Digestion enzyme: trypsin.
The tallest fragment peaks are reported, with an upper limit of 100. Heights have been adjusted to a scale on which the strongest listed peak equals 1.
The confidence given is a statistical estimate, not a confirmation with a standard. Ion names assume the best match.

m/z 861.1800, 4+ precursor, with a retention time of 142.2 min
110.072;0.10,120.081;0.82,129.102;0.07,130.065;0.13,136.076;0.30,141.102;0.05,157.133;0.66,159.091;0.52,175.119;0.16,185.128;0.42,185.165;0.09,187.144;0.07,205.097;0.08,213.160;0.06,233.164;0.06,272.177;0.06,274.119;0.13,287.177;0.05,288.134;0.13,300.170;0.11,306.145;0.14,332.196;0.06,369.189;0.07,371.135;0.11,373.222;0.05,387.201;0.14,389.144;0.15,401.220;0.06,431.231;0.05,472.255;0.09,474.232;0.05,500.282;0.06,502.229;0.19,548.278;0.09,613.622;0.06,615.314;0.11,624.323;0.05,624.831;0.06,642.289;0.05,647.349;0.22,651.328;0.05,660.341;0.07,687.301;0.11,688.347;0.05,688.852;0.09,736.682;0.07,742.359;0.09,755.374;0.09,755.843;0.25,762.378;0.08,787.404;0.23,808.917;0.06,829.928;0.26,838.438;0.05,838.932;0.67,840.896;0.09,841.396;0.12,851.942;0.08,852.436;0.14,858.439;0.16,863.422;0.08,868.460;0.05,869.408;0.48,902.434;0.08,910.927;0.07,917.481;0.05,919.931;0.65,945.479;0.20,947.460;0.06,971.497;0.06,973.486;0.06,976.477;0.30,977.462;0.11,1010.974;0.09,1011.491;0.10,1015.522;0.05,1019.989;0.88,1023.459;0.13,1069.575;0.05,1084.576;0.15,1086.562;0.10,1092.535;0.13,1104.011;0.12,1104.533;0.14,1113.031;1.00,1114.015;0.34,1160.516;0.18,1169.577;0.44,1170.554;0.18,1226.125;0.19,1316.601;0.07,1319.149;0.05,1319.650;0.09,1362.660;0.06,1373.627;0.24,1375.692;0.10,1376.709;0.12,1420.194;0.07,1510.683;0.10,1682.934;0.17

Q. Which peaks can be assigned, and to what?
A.
y1 +R: 175.119
y5: 548.278
y6 +V: 647.349
y7 +D: 762.378
y8 +T: 863.422
y9 +C(cam): 1023.459
y10 +H: 1160.516
y12 +GV: 1316.601
y13 +G: 1373.627
y14 +H: 1510.683
y14^2: 755.843
y16^2 +GI: 840.896
y17^2 +G: 869.408
y18^2 +T: 919.931
y18^3: 613.622
y19^2 +L: 976.477
y19^3: 651.328
y20^2 +S: 1019.989
y21^2 +W: 1113.031
y21^3: 742.359
y22^2 +I: 1169.577
y23^2 +L: 1226.125
y24^2 +W: 1319.149
y25^2 +S: 1362.660
y26^2 +D: 1420.194
b2 +AL: 185.128
b3 +F: 332.196
y18-18^2: 910.927
y20-18^2: 1010.974
y20-17^2: 1011.491
y21-18^2: 1104.011
y21-17^2: 1104.533
b5-18: 472.255
b8-18: 787.404
b9-18: 973.486
b10-18: 1086.562
a2: 157.133
int(FG): 205.097
int(WL-28): 272.177
int(SW): 274.119
int(FGT-18): 288.134
int(WL): 300.170
int(FGT): 306.145
int(DSW-18): 371.135
int(SWL): 387.201
int(DSW): 389.144
int(IDSW): 502.229
imm H: 110.072
imm F: 120.081
imm W: 159.091
y16^2 iso1: 841.396
y24^2 iso1: 1319.650

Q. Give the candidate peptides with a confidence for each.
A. ALFGTIDSWLIWSLTGGIHGGVHC(cam)TDVTNASR (secure, 99%)
Looks chimeric with: YPWPTNVLLYAGLFSAGDALQQR/3 at m/z 860.78, with y8 858.439, y9 945.479, b8 971.497, b9 1084.576